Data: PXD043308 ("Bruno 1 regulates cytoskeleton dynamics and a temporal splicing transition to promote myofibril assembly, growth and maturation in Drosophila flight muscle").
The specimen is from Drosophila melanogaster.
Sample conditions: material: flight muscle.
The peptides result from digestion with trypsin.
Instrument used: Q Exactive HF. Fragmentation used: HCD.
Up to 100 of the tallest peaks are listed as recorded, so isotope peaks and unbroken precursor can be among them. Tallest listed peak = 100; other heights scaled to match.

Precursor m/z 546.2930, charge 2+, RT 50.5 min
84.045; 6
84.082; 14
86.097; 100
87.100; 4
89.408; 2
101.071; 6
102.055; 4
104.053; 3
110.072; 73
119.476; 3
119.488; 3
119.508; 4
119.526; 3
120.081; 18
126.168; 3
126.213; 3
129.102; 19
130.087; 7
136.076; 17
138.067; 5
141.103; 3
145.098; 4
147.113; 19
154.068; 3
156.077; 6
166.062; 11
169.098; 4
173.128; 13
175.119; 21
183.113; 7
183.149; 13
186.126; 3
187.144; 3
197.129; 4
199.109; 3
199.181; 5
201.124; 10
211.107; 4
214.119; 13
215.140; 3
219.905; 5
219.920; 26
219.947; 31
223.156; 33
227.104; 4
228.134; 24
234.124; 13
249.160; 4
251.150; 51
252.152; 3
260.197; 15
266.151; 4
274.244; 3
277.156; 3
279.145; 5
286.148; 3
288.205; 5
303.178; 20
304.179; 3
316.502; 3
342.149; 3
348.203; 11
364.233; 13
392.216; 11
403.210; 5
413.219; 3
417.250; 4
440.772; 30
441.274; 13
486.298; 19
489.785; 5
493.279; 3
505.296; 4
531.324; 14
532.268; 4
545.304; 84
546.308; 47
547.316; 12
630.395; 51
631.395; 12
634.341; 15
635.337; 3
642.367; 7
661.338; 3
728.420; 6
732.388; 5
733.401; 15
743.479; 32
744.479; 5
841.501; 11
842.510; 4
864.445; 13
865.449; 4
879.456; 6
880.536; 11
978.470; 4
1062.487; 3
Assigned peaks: 147.113 y1 +K, 392.216 y4 +TGS, 505.296 y5 +L, 634.341 y6 +E, 733.401 y7 +V, 864.445 y8 +M, 228.134 b2 +LN, 129.102 y1-H2O, 130.087 y1-NH3, 211.107 b2-NH3, 342.149 b3-NH3, 84.045 immonium E-H2O, 84.082 immonium K-NH3, 86.097 immonium L/I, 102.055 immonium E, 104.053 immonium M, 87.100 immonium L/I iso1, 865.449 y8 iso1
Leading candidate: LNMVELTGSK, 99%
PTMs: none; Formula: C46H82N12O16S; Error: +2.0 ppm; Share of listed intensity explained: 22%; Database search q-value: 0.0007; Species: Drosophila melanogaster; Neutral mass: 1090.571 Da